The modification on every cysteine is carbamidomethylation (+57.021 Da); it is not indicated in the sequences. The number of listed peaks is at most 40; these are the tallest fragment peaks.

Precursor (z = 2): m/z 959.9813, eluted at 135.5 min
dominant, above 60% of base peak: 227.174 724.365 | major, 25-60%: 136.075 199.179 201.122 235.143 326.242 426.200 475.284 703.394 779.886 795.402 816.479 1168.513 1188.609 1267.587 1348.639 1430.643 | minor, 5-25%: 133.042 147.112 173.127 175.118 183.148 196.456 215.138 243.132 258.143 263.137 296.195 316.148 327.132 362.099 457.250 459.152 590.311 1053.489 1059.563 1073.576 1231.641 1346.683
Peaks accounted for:
y1 +K 147.112
y6 724.365
y7 +A 795.402
y9 +EE 1053.489
y10 +D 1168.513
y11 +V 1267.587
y12 +Y 1430.643
b2 +IL 227.174
b3 +V 326.242
a2 199.179
internal VYY 426.200
immonium Y 136.075
Proposed sequence: ILVYYVDEEAPTFTMK
Assignment confidence: confident
Formula: C90H135N17O27S; Theoretical neutral mass: 1917.9434 Da; Backbone bonds with an ion: 9 of 15; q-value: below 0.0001; Protein: Epithelial cell adhesion molecule (EPCAM, A0A671V6T6); Order not shown by the fragments: P11-M15

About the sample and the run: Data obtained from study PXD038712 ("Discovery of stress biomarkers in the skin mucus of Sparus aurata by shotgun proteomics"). Sample from Sparus aurata. Proteins were subjected to digestion with trypsin. Mass spectrometer: Q Exactive.